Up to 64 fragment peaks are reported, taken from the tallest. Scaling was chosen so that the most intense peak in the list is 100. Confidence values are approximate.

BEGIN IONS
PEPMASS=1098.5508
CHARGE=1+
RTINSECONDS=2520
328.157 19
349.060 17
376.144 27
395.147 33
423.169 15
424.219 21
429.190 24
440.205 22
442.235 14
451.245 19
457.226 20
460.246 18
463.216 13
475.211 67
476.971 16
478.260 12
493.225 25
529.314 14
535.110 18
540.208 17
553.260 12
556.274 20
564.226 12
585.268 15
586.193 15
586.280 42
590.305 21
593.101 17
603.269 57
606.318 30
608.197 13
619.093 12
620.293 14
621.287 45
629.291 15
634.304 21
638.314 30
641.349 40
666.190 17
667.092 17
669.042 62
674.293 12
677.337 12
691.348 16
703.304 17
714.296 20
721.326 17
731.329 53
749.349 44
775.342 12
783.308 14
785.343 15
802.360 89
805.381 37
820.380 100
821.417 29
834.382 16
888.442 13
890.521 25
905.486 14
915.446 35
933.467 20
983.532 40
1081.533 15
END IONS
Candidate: EYTVQQALF [strong, 90%]
PTMs: none
Calculated mass: 1097.5393 Da
Error: +3.8 ppm
Explained intensity: 39%
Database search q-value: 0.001
From protein: A-kinase anchor protein 11 (AKAP11, Q9UKA4)
Protein positions: 763-771
Neutral mass: 1097.544 Da
Assignments:
ion	m/z
b7	820.380
b7-H2O	802.360
b4-H2O	475.211
b5-H2O	603.269
b6-H2O	731.329
b5	621.287
b6	749.349
b8-H2O	915.446
y5	606.318
b4	493.225
b8	933.467
internal QQA	328.157
y4-H2O	460.246
parent-NH3	1081.533
y4	478.260

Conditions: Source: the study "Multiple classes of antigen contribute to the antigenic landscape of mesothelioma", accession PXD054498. Species of origin: Homo sapiens. Sample conditions: material: pleural effusion cells; clinical group: epithelioid malignant pleural mesothelioma; extract: HLA class I peptides (W6/32 immunoprecipitation). Enzyme: none (no digestion step). For these measurements the instrument was Bruker Daltonics timsTOF series.